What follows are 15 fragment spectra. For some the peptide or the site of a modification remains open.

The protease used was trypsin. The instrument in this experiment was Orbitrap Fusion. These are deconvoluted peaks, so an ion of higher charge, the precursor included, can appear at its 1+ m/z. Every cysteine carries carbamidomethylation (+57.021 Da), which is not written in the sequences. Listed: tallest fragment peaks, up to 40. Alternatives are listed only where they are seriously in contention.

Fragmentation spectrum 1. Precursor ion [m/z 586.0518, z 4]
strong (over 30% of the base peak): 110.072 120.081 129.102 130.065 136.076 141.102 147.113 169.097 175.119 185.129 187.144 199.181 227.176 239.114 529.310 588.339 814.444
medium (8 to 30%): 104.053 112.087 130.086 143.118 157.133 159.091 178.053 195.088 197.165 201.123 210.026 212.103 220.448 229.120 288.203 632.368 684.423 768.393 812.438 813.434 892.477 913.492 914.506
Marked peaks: none made
Putative peptide: unidentified

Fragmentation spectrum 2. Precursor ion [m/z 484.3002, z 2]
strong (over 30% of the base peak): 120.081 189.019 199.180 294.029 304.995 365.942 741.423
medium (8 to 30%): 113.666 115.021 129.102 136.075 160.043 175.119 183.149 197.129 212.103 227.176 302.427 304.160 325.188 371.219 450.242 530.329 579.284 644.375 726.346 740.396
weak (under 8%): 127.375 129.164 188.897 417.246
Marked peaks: 175.119 is y1, 199.180 is a2, 227.176 is b2, 304.160 is y2, 325.188 is int(LPN), 371.219 is y6^2, 417.246 is y3, 530.329 is y4, 644.375 is y5, 741.423 is y6
Putative peptide: LLPNLLER [medium] or LLPVLQER [very low]
More than one peptide fits the precursor and some of the fragments.

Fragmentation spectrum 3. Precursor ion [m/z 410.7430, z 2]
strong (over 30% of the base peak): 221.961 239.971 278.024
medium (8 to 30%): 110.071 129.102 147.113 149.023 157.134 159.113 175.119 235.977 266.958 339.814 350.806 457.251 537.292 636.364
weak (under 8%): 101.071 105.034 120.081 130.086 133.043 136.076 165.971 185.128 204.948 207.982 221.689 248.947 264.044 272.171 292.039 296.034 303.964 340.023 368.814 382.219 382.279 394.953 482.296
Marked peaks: 101.071 is immonium Q, 110.071 is immonium H, 157.134 is a2, 175.119 is y1, 185.128 is b2, 272.171 is y2, 382.219 is y3-H2O, 537.292 is y4, 636.364 is y5
Putative peptide: ALVHQPR [low]

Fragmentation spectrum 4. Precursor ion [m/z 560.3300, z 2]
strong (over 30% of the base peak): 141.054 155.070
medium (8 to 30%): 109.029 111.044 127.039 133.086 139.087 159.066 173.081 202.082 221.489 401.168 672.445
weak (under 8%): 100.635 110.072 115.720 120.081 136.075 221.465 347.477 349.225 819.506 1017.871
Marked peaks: 120.081 is immonium F, 202.082 is b2, 672.445 is y6, 819.506 is y7
Putative peptide: SNVFSLLLAR [fairly high]
Modifications: none
Elemental formula: C51H86N14O14
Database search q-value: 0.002

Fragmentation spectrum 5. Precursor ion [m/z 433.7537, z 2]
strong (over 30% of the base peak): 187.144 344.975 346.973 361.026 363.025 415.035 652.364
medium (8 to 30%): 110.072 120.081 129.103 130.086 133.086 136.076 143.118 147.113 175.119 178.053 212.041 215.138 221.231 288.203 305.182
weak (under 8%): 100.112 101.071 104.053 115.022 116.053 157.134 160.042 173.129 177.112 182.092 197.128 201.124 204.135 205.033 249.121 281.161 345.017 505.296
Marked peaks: 120.081 is immonium F, 129.103 is y1-H2O, 130.086 is y1-NH3, 147.113 is y1, 187.144 is a2, 197.128 is b2-H2O, 204.135 is y2, 215.138 is b2, 305.182 is y3, 505.296 is y5, 652.364 is y6
Putative peptide: TLFTVTGK [fairly high]
Modifications: none
Elemental formula: C40H67N9O12
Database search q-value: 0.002

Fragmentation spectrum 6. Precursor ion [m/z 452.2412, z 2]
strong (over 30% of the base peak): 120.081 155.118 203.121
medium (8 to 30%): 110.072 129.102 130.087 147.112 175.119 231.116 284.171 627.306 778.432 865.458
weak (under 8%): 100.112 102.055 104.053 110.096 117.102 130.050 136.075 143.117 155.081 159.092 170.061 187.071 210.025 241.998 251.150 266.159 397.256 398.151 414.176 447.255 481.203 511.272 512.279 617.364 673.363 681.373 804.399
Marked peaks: 102.055 is immonium E, 104.053 is immonium M, 110.072 is immonium H, 120.081 is immonium F, 129.102 is y1-H2O, 130.087 is y1-NH3, 147.112 is y1, 203.121 is a2, 231.116 is b2, 398.151 is int(MEH), 414.176 is int(EHF), 673.363 is y5, 804.399 is y6
Putative peptide: VMEHFIK [very low]

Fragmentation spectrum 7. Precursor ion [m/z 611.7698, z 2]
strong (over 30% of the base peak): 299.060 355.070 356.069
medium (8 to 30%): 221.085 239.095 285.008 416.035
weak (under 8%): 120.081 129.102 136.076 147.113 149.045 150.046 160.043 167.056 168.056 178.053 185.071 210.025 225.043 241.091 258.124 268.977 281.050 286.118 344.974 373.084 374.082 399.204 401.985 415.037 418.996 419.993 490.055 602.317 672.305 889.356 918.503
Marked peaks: 136.076 is immonium Y, 672.305 is y6, 889.356 is y8
Putative peptide: LGYGCGYGGYR [low]

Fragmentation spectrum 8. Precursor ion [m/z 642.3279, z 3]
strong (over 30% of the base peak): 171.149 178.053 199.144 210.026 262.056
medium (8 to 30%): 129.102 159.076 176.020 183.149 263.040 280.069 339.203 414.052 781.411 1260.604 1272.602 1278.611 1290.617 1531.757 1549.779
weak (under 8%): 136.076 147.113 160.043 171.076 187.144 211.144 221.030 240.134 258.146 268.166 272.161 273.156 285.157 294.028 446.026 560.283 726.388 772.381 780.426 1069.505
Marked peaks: none made
Putative peptide: unknown

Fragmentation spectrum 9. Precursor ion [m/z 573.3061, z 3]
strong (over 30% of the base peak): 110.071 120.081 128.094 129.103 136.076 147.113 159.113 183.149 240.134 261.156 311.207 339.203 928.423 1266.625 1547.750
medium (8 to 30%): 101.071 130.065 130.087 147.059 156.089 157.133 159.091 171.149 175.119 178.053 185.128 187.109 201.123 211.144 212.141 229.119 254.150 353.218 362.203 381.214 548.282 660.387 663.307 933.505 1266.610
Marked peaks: none made
Putative peptide: unidentified

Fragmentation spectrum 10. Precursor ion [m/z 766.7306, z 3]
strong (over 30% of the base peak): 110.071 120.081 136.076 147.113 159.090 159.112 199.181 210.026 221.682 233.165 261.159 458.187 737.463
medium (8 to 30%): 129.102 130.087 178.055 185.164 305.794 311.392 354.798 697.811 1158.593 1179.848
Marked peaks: none made
Putative peptide: no reliable match

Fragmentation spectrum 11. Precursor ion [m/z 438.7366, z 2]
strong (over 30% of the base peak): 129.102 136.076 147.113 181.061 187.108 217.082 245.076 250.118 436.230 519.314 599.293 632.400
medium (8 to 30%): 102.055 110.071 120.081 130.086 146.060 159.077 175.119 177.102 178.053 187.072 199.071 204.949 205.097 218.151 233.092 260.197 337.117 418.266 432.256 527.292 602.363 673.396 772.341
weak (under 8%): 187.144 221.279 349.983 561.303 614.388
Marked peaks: none made
Putative peptide: no peptide assigned

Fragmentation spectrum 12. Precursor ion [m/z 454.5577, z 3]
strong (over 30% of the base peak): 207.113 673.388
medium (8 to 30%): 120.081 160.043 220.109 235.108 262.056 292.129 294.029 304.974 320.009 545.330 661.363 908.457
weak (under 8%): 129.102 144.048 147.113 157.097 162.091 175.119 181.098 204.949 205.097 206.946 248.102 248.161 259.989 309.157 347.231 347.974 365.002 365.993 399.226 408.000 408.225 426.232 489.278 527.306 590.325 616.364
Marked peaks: 120.081 is immonium F, 129.102 is y1-H2O, 147.113 is y1, 157.097 is a2
Putative peptide: SPGVFFDHDRGK [very low]

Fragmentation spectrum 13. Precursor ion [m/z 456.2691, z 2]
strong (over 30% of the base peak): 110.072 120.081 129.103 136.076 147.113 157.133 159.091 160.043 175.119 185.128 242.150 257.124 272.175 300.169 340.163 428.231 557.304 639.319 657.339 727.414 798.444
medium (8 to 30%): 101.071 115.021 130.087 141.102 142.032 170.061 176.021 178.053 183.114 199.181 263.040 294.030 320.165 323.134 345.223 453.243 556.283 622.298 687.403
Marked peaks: 157.133 is a2, 175.119 is y1, 185.128 is b2, 242.150 is b3, 345.223 is y3, 557.304 is y5, 727.414 is y7, 798.444 is y8
Putative peptide: IAGLPDVAR [fairly high]
Modifications: none
Elemental formula: C40H70N12O12
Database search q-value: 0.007

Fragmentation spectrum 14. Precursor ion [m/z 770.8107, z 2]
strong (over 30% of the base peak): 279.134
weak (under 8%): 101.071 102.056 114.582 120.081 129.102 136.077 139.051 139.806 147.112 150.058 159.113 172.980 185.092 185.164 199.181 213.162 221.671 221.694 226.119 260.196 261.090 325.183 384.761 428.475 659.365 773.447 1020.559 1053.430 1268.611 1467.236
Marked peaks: none made
Putative peptide: none found

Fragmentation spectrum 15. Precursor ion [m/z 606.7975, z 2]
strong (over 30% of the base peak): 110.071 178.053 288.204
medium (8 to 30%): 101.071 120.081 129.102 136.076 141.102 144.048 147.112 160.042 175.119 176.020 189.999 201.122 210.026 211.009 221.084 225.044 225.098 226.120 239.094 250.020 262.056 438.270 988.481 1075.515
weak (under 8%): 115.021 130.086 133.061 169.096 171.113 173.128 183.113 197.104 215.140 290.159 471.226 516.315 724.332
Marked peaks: 110.071 is immonium H, 175.119 is y1, 197.104 is a2, 225.098 is b2, 288.204 is y2, 516.315 is y4, 988.481 is y8, 1075.515 is y9
Putative peptide: HSLEDDLDLR [medium]